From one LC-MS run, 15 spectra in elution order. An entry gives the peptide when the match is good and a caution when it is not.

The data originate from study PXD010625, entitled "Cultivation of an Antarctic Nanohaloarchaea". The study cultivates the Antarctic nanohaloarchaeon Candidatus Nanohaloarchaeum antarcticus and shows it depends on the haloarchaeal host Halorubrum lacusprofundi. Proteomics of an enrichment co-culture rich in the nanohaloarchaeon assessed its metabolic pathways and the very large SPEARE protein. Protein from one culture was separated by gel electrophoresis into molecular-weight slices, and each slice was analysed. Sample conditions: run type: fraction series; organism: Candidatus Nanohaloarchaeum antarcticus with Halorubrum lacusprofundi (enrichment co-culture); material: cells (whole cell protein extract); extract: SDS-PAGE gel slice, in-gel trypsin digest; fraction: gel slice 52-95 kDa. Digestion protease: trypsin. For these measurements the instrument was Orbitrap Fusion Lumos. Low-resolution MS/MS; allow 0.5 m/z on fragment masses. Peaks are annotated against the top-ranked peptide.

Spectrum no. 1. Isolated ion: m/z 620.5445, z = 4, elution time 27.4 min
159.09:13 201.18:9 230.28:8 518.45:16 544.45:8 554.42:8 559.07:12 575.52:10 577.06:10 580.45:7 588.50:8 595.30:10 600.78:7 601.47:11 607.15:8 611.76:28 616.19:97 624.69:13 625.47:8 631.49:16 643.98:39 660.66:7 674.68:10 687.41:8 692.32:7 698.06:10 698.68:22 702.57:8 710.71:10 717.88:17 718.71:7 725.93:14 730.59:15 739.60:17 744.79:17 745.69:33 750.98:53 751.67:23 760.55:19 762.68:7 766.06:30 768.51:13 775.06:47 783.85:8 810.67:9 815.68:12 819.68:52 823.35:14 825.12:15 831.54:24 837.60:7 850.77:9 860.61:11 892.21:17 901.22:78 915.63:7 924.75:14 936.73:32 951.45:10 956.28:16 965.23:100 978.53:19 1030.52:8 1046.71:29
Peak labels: 978.53 is y8 | 702.57 is y12++ | 745.69 is y13++ +S | 819.68 is y14++ +F | 901.22 is y15++ +Y | 936.73 is y16++ +A | 965.23 is y17++ +G | 643.98 is y17+++ | 1046.71 is y18++ +Y | 750.98 is y20+++ +GT | 159.09 is b2 +SA | 230.28 is b3 +A | 751.67 is b15++ | 624.69 is y11++ or y16+++ | 616.19 is parent-H2O++++
Peptide call: SAAGTYGAYFSRPGN[+0.9840]GIC[+57.0215]HQVHK
Reliability: 70%
Other candidates: none of these, 30%
Precursor neutral mass: 2478.149 Da

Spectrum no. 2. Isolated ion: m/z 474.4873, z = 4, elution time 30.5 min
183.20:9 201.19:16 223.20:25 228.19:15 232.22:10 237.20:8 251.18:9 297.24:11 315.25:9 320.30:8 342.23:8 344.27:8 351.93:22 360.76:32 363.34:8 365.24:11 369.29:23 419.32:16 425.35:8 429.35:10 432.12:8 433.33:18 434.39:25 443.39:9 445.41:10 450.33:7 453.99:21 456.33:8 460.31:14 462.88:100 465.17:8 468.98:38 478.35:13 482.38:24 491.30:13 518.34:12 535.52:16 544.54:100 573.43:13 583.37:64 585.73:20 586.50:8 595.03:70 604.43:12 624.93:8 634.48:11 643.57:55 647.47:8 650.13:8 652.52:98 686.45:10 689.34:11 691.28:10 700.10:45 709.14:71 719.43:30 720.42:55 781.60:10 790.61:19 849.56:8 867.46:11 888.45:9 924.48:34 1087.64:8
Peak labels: 232.22 is y2 +GR | 369.29 is y3 +H | 482.38 is y4 +I | 583.37 is y5 +T | 720.42 is y6 +H | 360.76 is y6++ | 867.46 is y7 +F | 434.39 is y7++ | 924.48 is y8 +G | 462.88 is y8++ | 1087.64 is y9 +Y | 544.54 is y9++ | 595.03 is y10++ +T | 652.52 is y11++ +D | 709.14 is y12++ +L | 790.61 is y13++ +Y | 228.19 is b2 +LN | 315.25 is b3 +S | 478.35 is b4 +Y | 465.17 is y4-NH3 | 425.35 is y7-H2O++ | 781.60 is y13-H2O++ | 297.24 is b3-H2O | 460.31 is b4-H2O | 573.43 is b5-H2O | 689.34 is b6-NH3 | 647.47 is b11-H2O++ | 450.33 is a4
Peptide call: LNSYLDTYGFHTIHGR via the M+1 peak
Reliability: 99%
Precursor neutral mass: 1893.920 Da (M+1 peak)

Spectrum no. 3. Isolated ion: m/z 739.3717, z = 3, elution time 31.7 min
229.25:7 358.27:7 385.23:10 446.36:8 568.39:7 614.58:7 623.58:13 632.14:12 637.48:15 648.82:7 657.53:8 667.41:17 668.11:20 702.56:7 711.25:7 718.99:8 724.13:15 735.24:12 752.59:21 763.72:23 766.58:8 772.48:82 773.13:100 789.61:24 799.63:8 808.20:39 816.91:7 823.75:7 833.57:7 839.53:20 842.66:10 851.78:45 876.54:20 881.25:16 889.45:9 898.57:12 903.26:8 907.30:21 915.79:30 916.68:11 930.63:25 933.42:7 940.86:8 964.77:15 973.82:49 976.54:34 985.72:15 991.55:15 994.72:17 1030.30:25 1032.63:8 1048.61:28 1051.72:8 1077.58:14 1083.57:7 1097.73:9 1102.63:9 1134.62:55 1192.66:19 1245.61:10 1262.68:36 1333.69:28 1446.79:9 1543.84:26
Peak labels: 766.58 is y6 | 1077.58 is y9 +SHS | 1134.62 is y10 +G | 1262.68 is y11 +Q | 632.14 is y11++ | 1333.69 is y12 +A | 667.41 is y12++ | 1446.79 is y13 +L | 724.13 is y13++ | 1543.84 is y14 +P | 772.48 is y14++ | 808.20 is y15++ +A | 851.78 is y16++ +S | 915.79 is y17++ +E | 973.82 is y18++ +D | 1030.30 is y19++ +L | 385.23 is b4 | 1245.61 is y11-NH3 | 842.66 is y16-H2O++ | 930.63 is b19-H2O++
Peptide call: GVLDESAPLAQGSHSDSILYR via the M+1 peak
Reliability: 99%
Precursor neutral mass: 2215.093 Da (M+1 peak)

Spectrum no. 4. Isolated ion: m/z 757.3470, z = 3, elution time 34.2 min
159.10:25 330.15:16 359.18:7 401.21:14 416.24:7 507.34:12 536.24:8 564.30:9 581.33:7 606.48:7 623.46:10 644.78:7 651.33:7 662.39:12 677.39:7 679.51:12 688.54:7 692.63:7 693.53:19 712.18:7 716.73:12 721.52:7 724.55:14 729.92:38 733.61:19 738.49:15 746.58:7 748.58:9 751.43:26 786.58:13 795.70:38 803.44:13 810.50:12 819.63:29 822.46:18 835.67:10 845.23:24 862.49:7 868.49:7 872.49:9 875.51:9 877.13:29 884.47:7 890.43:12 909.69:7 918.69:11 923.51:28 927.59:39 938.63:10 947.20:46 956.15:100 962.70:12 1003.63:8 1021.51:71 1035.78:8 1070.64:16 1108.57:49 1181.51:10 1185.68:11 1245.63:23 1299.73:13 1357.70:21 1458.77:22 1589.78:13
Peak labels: 507.34 is y4 | 606.48 is y5 +V | 693.53 is y6 +S | 822.46 is y7 +E | 923.51 is y8 +T | 1070.64 is y9 +F | 1185.68 is y10 +D | 1357.70 is y12 +GD | 679.51 is y12++ | 1458.77 is y13 +T | 729.92 is y13++ | 1589.78 is y14 +M | 795.70 is y14++ | 845.23 is y15++ +V | 1035.78 is y18++ +M[+15.9949]AY | 581.33 is b5 | 724.55 is b13++ | 786.58 is y14-H2O++ | 330.15 is b3-NH3 | 401.21 is b4-NH3 | 564.30 is b5-NH3 | 662.39 is b6-H2O | 1181.51 is b11-H2O | 884.47 is a8 | 751.43 is parent-H2O+++
Peptide call: QAM[+15.9949]AYVMTGDDFTESVFKGR via the M+1 peak
Reliability: 99%
Precursor neutral mass: 2269.019 Da (M+1 peak)

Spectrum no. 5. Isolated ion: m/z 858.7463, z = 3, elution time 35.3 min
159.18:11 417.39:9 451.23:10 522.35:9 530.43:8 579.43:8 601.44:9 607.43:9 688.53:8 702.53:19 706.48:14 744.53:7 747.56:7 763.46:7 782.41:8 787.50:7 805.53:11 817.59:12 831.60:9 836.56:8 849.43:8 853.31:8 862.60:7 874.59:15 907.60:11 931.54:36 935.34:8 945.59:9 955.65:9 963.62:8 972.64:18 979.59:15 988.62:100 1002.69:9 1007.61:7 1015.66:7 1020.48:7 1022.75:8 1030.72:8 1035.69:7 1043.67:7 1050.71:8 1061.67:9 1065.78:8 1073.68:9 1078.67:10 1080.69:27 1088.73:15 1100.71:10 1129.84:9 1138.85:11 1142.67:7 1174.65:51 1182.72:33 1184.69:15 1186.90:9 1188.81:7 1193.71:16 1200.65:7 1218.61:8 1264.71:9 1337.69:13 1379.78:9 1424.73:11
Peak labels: 417.39 is y3 +IER | 530.43 is y4 +I | 601.44 is y5 +A | 702.53 is y6 +T | 817.59 is y7 +D | 874.59 is y8 +G | 931.54 is y9 +G | 988.62 is y10 +G | 1174.65 is y11 +W | 1337.69 is y12 +Y | 1424.73 is y13 +S | 607.43 is b6 | 706.48 is b7 +V | 805.53 is b8 +V | 862.60 is b9 +G | 963.62 is b10 +T | 1020.48 is b11 +G | 1022.75 is b21++ | 688.53 is b7-H2O | 787.50 is b8-H2O | 945.59 is b10-H2O | 1002.69 is b11-H2O | 1218.61 is b13-H2O | 522.35 is a5 | 579.43 is a6 | 159.18 is imm. W
Peptide call: VYTDAGVVGTGESYWGGGDTAIIER via the M+1 peak
Reliability: 99%
Precursor neutral mass: 2573.217 Da (M+1 peak)

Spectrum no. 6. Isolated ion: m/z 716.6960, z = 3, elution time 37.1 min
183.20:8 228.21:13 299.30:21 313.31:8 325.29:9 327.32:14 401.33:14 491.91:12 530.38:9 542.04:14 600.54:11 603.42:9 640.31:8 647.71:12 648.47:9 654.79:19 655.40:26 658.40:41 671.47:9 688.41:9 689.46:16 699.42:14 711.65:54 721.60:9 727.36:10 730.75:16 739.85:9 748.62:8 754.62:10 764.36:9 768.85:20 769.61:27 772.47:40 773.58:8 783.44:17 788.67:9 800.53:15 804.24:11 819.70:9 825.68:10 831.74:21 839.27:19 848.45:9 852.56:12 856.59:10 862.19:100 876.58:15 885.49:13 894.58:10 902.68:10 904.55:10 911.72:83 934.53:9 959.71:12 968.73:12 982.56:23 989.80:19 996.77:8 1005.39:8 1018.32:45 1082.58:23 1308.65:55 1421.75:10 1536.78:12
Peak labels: no ion series assigned
Peptide call: unknown
Precursor neutral mass: 2147.066 Da

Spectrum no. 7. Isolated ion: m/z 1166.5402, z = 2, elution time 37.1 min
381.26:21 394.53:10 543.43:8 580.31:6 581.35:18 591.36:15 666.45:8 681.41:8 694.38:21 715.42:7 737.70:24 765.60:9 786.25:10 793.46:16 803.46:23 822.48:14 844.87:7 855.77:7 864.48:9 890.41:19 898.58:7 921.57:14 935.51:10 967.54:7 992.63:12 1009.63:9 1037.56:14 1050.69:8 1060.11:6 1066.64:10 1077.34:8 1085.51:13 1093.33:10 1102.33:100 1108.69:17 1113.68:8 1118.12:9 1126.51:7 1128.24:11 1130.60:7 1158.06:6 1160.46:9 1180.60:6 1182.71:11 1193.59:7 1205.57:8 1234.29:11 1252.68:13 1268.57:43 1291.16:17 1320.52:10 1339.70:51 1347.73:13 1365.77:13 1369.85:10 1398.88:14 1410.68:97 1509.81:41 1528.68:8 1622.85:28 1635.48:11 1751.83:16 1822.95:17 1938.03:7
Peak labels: 591.36 is y5 | 803.46 is y7 +PD | 890.41 is y8 +S | 1037.56 is y9 +F | 1108.69 is y10 +A | 1268.57 is y11 +C[+57.0215] | 1339.70 is y12 +A | 1410.68 is y13 +A | 1509.81 is y14 +V | 1622.85 is y15 +L | 1751.83 is y16 +E | 1822.95 is y17 +A | 1938.03 is y18 +D | 1102.33 is y21++ +PPA | 580.31 is b7 | 822.48 is b9 +EL | 921.57 is b10 +V | 992.63 is b11 +A | 1528.68 is b16 | 1093.33 is y21-H2O++ | 1205.57 is b13-H2O | 681.41 is a8
Peptide call: GAPPADAELVAAC[+57.0215]AFSPDMVEGR via the M+1 peak
Reliability: 99%
Precursor neutral mass: 2331.066 Da (M+1 peak)

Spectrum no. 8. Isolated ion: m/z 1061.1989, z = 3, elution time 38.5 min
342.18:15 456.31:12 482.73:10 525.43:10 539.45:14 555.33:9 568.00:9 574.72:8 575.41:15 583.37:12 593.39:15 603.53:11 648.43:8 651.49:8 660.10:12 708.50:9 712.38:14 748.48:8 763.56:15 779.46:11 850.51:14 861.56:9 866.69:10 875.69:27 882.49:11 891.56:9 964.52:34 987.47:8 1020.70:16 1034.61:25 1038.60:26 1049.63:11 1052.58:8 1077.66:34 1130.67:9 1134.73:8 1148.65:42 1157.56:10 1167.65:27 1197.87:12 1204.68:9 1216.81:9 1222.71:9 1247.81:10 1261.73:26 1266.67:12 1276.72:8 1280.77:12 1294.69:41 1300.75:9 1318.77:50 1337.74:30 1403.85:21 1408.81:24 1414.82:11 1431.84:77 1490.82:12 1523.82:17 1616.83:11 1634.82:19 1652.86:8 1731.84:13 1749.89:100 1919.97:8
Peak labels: 456.31 is y5 | 593.39 is y6 +H | 763.56 is y8 +GL | 891.56 is y9 +Q | 1038.60 is y10 +F | 1167.65 is y11 +E | 1280.77 is y12 +L | 1337.74 is y13 +G | 1408.81 is y14 +A | 1523.82 is y15 +D | 1652.86 is y16 +E | 1749.89 is y17 +P | 875.69 is y17++ | 1919.97 is y19 +GL | 1052.58 is y21++ +AL | 708.50 is b8 | 779.46 is b9 +A | 850.51 is b10 +A | 964.52 is b11 +N | 482.73 is b11++ | 1077.66 is b12 +I | 539.45 is b12++ | 1148.65 is b13 +A | 1261.73 is b14 +L | 1318.77 is b15 +G | 660.10 is b15++ | 1431.84 is b16 +L | 1294.69 is b27++ | 1634.82 is y16-H2O | 866.69 is y17-H2O++ | 1130.67 is b13-H2O | 1300.75 is b15-H2O | 1414.82 is b16-NH3 | 1049.63 is a12
Peptide call: GSAGQAVHAANIALGLPEDAGLEFQGLHPVGSP via the M+1 peak
Reliability: 90%
Precursor neutral mass: 3180.575 Da (M+1 peak)

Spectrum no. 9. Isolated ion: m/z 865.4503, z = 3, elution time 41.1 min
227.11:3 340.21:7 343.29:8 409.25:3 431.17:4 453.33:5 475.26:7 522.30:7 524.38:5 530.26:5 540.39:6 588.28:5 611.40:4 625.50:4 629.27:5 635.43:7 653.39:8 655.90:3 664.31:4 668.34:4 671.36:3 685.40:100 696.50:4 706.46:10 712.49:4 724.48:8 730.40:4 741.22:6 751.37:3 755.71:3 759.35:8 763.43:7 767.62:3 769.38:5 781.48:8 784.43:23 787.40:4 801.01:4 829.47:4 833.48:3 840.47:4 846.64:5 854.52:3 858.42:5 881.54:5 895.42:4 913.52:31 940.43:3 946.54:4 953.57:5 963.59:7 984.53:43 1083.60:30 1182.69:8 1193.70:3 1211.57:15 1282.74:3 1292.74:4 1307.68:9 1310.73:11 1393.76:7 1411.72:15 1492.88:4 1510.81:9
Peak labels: 475.26 is y5 | 588.28 is y6 +L | 685.40 is y7 +P | 784.43 is y8 +V | 913.52 is y9 +E | 984.53 is y10 +A | 1083.60 is y11 +V | 1182.69 is y12 +V | 540.39 is b5 | 653.39 is b6 +L | 724.48 is b7 +A | 781.48 is b8 +G | 1282.74 is b13 | 1411.72 is b14 +E | 1510.81 is b15 +V | 668.34 is y7-NH3 | 895.42 is y9-H2O | 409.25 is b4-H2O | 522.30 is b5-H2O | 635.43 is b6-H2O | 763.43 is b8-H2O | 963.59 is b10-H2O | 1393.76 is b14-H2O | 1492.88 is b15-H2O | 696.50 is a7 | 854.52 is a9 | 953.57 is a10 | 706.46 is b7-H2O or b14++
Peptide call: SLPELLAGTVGDEEVVAEVPLGGADR via the M+1 peak
Reliability: 99%
Precursor neutral mass: 2593.329 Da (M+1 peak)

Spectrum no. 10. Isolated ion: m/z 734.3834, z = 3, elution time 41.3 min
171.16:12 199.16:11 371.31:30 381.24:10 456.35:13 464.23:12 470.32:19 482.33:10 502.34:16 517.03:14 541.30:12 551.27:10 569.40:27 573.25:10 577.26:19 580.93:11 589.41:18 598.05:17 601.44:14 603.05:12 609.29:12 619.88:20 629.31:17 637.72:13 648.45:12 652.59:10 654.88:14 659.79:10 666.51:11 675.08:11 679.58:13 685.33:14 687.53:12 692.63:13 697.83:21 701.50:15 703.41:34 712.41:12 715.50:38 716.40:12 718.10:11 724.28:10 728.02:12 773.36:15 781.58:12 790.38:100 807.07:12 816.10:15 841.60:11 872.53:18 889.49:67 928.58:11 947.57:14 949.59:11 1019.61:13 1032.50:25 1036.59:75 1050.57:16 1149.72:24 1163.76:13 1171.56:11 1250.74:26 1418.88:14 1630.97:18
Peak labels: 371.31 is y3 +PVR | 502.34 is y4 +M | 589.41 is y5 +S | 703.41 is y6 +N | 790.38 is y7 +S | 889.49 is y8 +V | 1036.59 is y9 +F | 1149.72 is y10 +L | 1250.74 is y11 +T | 1418.88 is y13 +PA | 1630.97 is y15 +PD | 816.10 is y15++ | 199.16 is b2 +VV | 456.35 is b5 +ADA | 569.40 is b6 +L | 666.51 is b7 +P | 781.58 is b8 +D | 949.59 is b10 +PA | 1163.76 is b12 +TL | 652.59 is y12-H2O++ | 807.07 is y15-H2O++ | 648.45 is b7-H2O | 517.03 is b11-H2O++ | 171.16 is a2 | 872.53 is y16++ or y8-NH3 | 1050.57 is b11 or y20++ | 728.02 is parent-H2O+++
Peptide call: VVADALPDPATLFVSNSMPVR via the M+2 peak
Reliability: 90%
Precursor neutral mass: 2200.128 Da (M+2 peak)

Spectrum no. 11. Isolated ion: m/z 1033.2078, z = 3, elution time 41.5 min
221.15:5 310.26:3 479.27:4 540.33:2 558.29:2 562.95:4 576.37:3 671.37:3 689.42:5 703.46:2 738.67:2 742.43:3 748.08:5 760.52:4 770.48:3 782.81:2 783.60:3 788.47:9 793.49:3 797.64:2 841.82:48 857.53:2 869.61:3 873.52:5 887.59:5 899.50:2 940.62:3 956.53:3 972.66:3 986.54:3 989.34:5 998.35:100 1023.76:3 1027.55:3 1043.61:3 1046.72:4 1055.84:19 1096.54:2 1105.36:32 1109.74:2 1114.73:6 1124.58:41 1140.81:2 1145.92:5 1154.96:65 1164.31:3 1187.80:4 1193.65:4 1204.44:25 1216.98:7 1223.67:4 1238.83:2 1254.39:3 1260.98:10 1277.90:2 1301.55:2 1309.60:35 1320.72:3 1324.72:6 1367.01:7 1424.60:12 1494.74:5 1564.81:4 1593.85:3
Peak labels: 760.52 is y7 | 873.52 is y8 +L | 972.66 is y9 +V | 1043.61 is y10 +A | 1114.73 is y11 +A | 793.49 is y15++ | 899.50 is y17++ +DP | 998.35 is y19++ +PT | 1055.84 is y20++ +D | 1105.36 is y21++ +V | 1154.96 is y22++ +V | 1260.98 is y24++ +LV | 1309.60 is y25++ +P | 1424.60 is y27++ +DD | 479.27 is b4 | 576.37 is b5 +P | 689.42 is b6 +L | 788.47 is b7 +V | 887.59 is b8 +V | 986.54 is b9 +V | 1027.55 is b19++ | 742.43 is y7-H2O | 558.29 is b5-H2O | 671.37 is b6-H2O | 869.61 is b8-H2O | 221.15 is a2 | 1204.44 is b23-NH3++ or y23++
Peptide call: TFDDPLVVVDPTDPTRN[+0.9840]VAAVLSAENLAR via the M+1 peak
Reliability: 75%
Other candidates: TFDDPLVVVDPTDPTRNVAAVLSAENLAR via the M+2 peak, 15%
Precursor neutral mass: 3096.602 Da (M+1 peak)

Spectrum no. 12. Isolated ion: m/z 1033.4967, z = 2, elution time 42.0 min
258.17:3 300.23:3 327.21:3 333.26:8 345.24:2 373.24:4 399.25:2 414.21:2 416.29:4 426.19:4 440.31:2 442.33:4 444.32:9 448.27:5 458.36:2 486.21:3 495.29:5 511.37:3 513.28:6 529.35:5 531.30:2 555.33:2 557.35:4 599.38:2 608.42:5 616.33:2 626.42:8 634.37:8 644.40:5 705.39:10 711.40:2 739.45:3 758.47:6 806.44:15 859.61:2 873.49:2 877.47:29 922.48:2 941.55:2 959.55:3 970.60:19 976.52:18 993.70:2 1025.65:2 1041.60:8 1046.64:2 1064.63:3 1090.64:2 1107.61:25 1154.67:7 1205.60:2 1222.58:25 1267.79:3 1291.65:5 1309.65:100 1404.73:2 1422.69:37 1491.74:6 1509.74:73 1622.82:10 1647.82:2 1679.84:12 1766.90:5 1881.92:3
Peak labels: no ion series assigned
Peptide call: none found
Precursor neutral mass: 2064.979 Da

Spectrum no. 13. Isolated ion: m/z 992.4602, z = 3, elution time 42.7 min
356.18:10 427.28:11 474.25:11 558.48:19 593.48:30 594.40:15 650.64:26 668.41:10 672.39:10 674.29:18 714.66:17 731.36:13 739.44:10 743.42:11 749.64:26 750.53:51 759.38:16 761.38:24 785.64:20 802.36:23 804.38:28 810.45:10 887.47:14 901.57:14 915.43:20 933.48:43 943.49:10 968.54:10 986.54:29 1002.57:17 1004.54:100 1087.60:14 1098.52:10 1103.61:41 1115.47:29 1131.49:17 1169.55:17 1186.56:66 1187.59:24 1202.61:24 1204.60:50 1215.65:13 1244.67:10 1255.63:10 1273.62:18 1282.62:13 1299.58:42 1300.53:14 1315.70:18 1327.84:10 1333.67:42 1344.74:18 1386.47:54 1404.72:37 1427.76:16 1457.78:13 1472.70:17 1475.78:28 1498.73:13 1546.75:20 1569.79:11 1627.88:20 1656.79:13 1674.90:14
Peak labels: 474.25 is y4 | 804.38 is y7 +NTD | 933.48 is y8 +E | 1004.54 is y9 +A | 1103.61 is y10 +V | 1204.60 is y11 +T | 1333.67 is y12 +E | 1404.72 is y13 +A | 1475.78 is y14 +A | 1546.75 is y15 +A | 1674.90 is y16 +Q | 674.29 is b6 | 761.38 is b7 +S | 750.53 is b14++ | 1386.47 is b26++ | 672.39 is y6-H2O | 915.43 is y8-H2O | 1315.70 is y12-H2O | 1457.78 is y14-H2O | 1656.79 is y16-H2O | 743.42 is b7-H2O | 1098.52 is b10-H2O | 1169.55 is b11-H2O | 1282.62 is b12-H2O
Peptide call: MIN[+0.9840]GEQSPEEAIQAAAETVAENTDRDLA via the M+1 peak
Reliability: 70%
Other candidates: MINGEQSPEEAIQAAAETVAENTDRDLA via the M+2 peak, 10%; MINGEQ[+0.9840]SPEEAIQAAAETVAENTDRDLA via the M+1 peak, 10%
Precursor neutral mass: 2974.359 Da (M+1 peak)

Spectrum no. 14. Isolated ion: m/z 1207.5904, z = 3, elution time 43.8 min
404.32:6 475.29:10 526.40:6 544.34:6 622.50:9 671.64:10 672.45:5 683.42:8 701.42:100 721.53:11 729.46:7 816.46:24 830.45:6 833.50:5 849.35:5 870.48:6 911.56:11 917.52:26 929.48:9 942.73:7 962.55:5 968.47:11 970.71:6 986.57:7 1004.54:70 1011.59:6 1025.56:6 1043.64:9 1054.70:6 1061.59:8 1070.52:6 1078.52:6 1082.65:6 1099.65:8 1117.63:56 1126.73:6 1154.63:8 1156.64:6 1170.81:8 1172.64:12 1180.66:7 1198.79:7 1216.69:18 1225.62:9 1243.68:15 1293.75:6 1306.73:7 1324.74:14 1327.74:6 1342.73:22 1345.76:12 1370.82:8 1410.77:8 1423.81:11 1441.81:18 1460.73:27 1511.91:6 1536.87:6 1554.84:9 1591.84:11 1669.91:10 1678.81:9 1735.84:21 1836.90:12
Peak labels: 404.32 is y4 | 475.29 is y5 +A | 701.42 is y7 +PE | 816.46 is y8 +D | 917.52 is y9 +T | 1004.54 is y10 +S | 1117.63 is y11 +L | 1216.69 is y12 +V | 1345.76 is y13 +E | 1460.73 is y14 +D | 1591.84 is y15 +M | 1678.81 is y16 +S | 1735.84 is y17 +G | 1836.90 is y18 +T | 544.34 is b7 | 729.46 is b9 +GQ | 830.45 is b10 +T | 929.48 is b11 +V | 1043.64 is b12 +N | 1172.64 is b13 +E | 1243.68 is b14 +A | 622.50 is b14++ | 1342.73 is b15 +V | 1441.81 is b16 +V | 721.53 is b16++ | 1554.84 is b17 +L | 1669.91 is b18 +D | 942.73 is b20++ +LT | 683.42 is y7-H2O | 986.57 is y10-H2O | 1099.65 is y11-H2O | 1198.79 is y12-H2O | 1327.74 is y13-H2O | 526.40 is b7-H2O | 911.56 is b11-H2O | 1025.56 is b12-H2O | 1154.63 is b13-H2O | 1225.62 is b14-H2O | 1324.74 is b15-H2O | 1423.81 is b16-H2O | 1536.87 is b17-H2O
Peptide call: GGGTSLAGQTVNEAVVLDLTGSMDEVLSTDPEAGTAR via the M+2 peak
Reliability: 99%
Precursor neutral mass: 3619.749 Da (M+2 peak)

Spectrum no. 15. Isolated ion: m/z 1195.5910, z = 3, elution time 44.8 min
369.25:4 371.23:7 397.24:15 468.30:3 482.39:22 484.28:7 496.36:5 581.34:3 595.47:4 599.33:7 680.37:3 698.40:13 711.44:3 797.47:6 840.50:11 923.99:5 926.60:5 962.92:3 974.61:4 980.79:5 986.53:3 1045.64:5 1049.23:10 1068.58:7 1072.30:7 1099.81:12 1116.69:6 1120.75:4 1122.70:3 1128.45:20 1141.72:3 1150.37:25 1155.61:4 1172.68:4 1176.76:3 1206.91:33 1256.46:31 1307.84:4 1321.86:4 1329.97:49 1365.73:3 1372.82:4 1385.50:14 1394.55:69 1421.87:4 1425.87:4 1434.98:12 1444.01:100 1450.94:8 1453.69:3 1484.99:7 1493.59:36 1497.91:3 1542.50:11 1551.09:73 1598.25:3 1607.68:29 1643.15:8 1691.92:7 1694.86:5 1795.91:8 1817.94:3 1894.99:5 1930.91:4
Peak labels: 369.25 is y3 +PPR | 482.39 is y4 +L | 711.44 is y6 +ND | 840.50 is y7 +E | 1068.58 is y9 +LD | 1453.69 is y12 +NRD | 923.99 is y15++ +YTE | 980.79 is y16++ +L | 1049.23 is y17++ +H | 1099.81 is y18++ +T | 1150.37 is y19++ +T | 1206.91 is y20++ +L | 1256.46 is y21++ +V | 1329.97 is y22++ +F | 1394.55 is y23++ +E | 1444.01 is y24++ +V | 1493.59 is y25++ +V | 1551.09 is y26++ +D | 1607.68 is y27++ +L | 1643.15 is y28++ +A | 371.23 is b4 | 484.28 is b5 +L | 599.33 is b6 +D | 698.40 is b7 +V | 797.47 is b8 +V | 926.60 is b9 +E | 1172.68 is b11 +FV | 1372.82 is b24++ | 1385.50 is y23-H2O++ | 1434.98 is y24-H2O++ | 581.34 is b6-H2O | 680.37 is b7-H2O | 1045.64 is a10
Peptide call: SDPALDVVEFVLTTHLYTENRDLDENDLPPR via the M+1 peak
Reliability: 80%
Other candidates: SDPALDVVEFVLTTHLYTEN[+0.9840]RDLDENDLPPR, 20%
Precursor neutral mass: 3583.751 Da (M+1 peak)